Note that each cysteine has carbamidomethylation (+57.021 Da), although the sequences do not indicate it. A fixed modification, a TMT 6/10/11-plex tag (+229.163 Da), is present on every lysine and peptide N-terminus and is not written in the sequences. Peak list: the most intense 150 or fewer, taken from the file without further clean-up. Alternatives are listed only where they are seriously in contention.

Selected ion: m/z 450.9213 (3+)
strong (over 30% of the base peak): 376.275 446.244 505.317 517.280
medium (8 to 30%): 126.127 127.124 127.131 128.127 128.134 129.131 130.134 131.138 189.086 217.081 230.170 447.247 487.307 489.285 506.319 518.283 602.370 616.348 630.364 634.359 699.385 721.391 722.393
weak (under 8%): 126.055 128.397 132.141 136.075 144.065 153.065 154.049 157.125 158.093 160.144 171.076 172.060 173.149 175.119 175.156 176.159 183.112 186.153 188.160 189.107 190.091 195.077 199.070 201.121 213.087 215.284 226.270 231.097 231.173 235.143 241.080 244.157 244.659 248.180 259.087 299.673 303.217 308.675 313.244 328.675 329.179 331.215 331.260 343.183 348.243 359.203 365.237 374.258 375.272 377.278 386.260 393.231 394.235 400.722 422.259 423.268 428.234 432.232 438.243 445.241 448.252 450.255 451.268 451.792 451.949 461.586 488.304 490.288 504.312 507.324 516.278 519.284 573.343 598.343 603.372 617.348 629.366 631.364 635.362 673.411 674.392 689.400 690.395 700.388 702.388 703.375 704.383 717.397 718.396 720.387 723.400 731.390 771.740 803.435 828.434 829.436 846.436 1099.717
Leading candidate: TDAISEEK
Match confidence: 99%
PTMs: only the fixed ones
Formula: C52[13C]8H101N11[15N]2O21
Theoretical neutral mass: 1349.7444 Da
Mass error: -1.7 ppm
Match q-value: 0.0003
Species: Homo sapiens
Observed mass: 1349.742 Da
Order not fixed by the main ion series: none
Ion assignments: b3 517.280; b2 446.244; y1 376.275; y2 505.317; intact tag 230.170; y4 721.391; tag reporter 128.134; tag reporter 130.134; tag reporter 131.138; tag reporter 129.131; b4 630.364; tag reporter 126.127; b3 iso1 518.283; internal-SE-CO 189.086; tag reporter 127.131; tag reporter 128.127; b2 iso1 447.247; tag reporter 127.124; y3 634.359; a3 489.285; y2-H2O 487.307; internal-SE 217.081; a4 602.370; b5-H2O 699.385; y2 iso1 506.319; y4 iso1 722.393; y3-H2O 616.348; y1 iso1 377.278; b5 717.397; b4 iso1 631.364; y3 iso1 635.362; y2-H2O^2 244.157; y4-H2O 703.375; b1 331.215; a3 iso1 490.288; internal-SE-H2O 199.070; b3 iso2 519.284; b5-H2O iso1 700.388; a4 iso1 603.372; b2 iso2 448.252; parent-NH3^3 445.241; y3-H2O iso1 617.348; intact tag iso1 231.173; a5 689.400; b5 iso1 718.396; y2 iso2 507.324; y4 iso2 723.400; internal-SE-CO iso1 190.091; y4-H2O iso1 704.383; b2-H2O 428.234; internal-IS-H2O 183.112; b6-H2O 828.434; b6 846.436; internal-IS 201.121; y2-H2O^2 iso1 244.659; y3-H2O^2 308.675; tag reporter iso1 132.141; b6-H2O iso1 829.436

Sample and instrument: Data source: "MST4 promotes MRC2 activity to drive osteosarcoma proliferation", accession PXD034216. The sample analysed here came from Homo sapiens. Sample details: strain: SaOS-2; material: osteosarcoma cells; tmt mix: MST4 overexpression and empty vector control, three replicates each. The digesting enzyme was trypsin. Fragmentation was carried out by HCD, with Orbitrap Fusion as the instrument.